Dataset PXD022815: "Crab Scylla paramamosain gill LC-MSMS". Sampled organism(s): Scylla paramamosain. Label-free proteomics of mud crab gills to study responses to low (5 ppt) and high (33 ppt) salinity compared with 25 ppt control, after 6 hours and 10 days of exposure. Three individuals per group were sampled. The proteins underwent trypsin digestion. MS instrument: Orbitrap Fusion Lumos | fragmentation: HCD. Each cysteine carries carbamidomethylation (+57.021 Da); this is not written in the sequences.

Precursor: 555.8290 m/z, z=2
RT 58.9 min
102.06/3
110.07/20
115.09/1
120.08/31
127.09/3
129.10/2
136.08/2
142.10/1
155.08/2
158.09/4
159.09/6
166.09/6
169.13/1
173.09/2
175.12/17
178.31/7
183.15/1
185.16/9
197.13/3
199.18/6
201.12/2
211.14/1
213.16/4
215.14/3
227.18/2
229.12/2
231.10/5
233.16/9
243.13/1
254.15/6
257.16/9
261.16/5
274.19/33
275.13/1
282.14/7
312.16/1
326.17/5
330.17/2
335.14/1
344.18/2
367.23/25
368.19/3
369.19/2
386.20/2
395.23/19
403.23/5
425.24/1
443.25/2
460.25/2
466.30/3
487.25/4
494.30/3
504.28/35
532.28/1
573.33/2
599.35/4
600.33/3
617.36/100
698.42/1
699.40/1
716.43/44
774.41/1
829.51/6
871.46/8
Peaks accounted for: y1 +R 175.12, y2 +V 274.19, y3 +E 403.23, y4 +T 504.28, y5 +I 617.36, y6 +V 716.43, y7 +L 829.51, b3 +[Gln->pyro-Glu]-QGL 282.14, b4 +L 395.23, b5 +V 494.30, y1-NH3 158.09, y2-NH3 257.16, y3-NH3 386.20, y4-NH3 487.25, y5-H2O 599.35, y5-NH3 600.33, y6-H2O 698.42, y6-NH3 699.40, a3 254.15, a4 367.23, a5 466.30, int. LV-CO 185.16, int. IT-H2O 197.13, int. LL-CO 199.18, int. EV-CO 201.12, int. LV 213.16, int. IT 215.14, int. LL 227.18, int. EV 229.12, int. TE 231.10, int. TEV-H2O 312.16, int. ITE-H2O 326.17, int. TEV 330.17, int. ITE 344.18, int. VITE 443.25, immonium E 102.06
Call: [Gln->pyro-Glu]-QGLLVITEVR [near certain]
Modifications: cyclisation to pyroglutamate on the N-terminus | Monoisotopic mass: 1109.6445 Da | Matched intensity: 75% | Cleavages seen: 7 of 9 | Organism: Scylla paramamosain | Residues the ladder does not order: Q1-L3